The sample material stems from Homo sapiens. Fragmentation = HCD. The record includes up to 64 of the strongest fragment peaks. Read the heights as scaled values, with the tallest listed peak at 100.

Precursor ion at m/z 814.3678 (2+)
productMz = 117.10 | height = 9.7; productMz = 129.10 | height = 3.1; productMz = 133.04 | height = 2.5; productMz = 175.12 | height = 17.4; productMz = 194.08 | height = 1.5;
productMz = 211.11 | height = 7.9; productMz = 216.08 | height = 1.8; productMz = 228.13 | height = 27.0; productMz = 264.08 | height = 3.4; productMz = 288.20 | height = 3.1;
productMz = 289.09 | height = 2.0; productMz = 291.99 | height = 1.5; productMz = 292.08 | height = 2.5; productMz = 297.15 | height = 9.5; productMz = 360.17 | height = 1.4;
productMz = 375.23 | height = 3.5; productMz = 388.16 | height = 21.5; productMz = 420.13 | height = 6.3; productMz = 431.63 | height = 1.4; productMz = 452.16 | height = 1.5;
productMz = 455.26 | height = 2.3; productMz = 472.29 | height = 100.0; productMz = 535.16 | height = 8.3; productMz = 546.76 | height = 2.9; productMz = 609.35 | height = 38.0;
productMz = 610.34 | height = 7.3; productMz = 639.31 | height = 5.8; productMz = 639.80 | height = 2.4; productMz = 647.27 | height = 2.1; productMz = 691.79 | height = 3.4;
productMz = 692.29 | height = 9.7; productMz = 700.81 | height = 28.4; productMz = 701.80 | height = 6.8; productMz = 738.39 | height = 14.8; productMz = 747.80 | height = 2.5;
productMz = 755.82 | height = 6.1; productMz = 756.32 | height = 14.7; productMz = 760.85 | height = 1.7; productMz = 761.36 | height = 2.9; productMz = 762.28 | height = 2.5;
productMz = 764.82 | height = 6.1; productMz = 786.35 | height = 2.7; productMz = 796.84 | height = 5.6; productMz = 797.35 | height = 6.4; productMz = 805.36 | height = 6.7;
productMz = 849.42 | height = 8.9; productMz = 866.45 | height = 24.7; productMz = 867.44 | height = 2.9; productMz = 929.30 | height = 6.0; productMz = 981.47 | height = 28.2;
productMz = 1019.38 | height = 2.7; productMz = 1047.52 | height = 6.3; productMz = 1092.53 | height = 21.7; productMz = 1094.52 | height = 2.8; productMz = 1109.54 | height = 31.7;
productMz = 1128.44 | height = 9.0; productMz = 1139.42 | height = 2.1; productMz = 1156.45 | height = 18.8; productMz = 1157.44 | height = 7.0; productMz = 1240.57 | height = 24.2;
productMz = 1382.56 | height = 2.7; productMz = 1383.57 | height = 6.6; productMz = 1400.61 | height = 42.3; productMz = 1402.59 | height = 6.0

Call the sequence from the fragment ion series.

For precursor m/z 814.3678 and charge 2+: neutral mass 1626.721 Da.

Reading from the C-terminal end, the y series starts at water plus a proton (19.018):
y1 175.12: +156.10 = R
y2 288.20: +113.08 = L/I
y3 375.23: +87.03 = S
y4 472.29: +97.06 = P
y5 609.35: +137.06 = H
y6 738.39: +129.04 = E
y7 866.45: +128.06 = Q
y8 981.47: +115.02 = D
y9 1109.54: +128.07 = Q
y10 1240.57: +131.03 = M
y11 1400.61: +160.04 = C(+57.02)
From the last y ion up to MH+: 227.12 = a gap that fits A + R, or L/I + N, or Q + V (order open)

Take a proton (1.007) as the start and read the b series from the N-terminus:
b2 228.13: +227.12 = a gap that fits A + R, or L/I + N, or Q + V (order open)
b3 388.16: +160.03 = C(+57.02)
b5 647.27: +259.11 = a gap that fits C(+57.02) + V, or M + Q (order open)
b6 762.28: +115.01 = D
b8 1019.38: +257.10 = a gap that fits A + W, or C(+57.02) + P, or E + Q (order open)
b9 1156.45: +137.07 = H

These steps get as far as {227.12}C[+57.0215]MQDQEHPSLR, leaving the gaps open. L is written for L/I.

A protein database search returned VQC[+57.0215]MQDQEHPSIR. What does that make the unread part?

VQ weighs 227.127, for the gap of 227.12.
Whole peptide: calculated 1626.724 Da, measured 1626.721.

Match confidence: 99%
Fragment assignments:
- 175.12: y1
- 288.20: y2
- 375.23: y3
- 472.29: y4
- 609.35: y5
- 738.39: y6
- 866.45: y7
- 981.47: y8
- 1109.54: y9
- 1240.57: y10
- 1400.61: y11
- 700.81: y11++
- 764.82: y12++
- 228.13: b2
- 388.16: b3
- 647.27: b5
- 762.28: b6
- 1019.38: b8
- 1156.45: b9
- 455.26: y4-NH3
- 849.42: y7-NH3
- 546.76: y9-NH3++
- 1383.57: y11-NH3
- 691.79: y11-H2O++
- 692.29: y11-NH3++
- 755.82: y12-H2O++
- 756.32: y12-NH3++
- 211.11: b2-NH3
- 1139.42: b9-NH3
- 360.17: a3
- 805.36: parent-H2O++
- 264.08: C[+57.0215]M-CO internal
- 289.09: QC[+57.0215] internal
- 292.08: C[+57.0215]M internal
- 420.13: QC[+57.0215]M internal
- 133.04: immonium C(cam)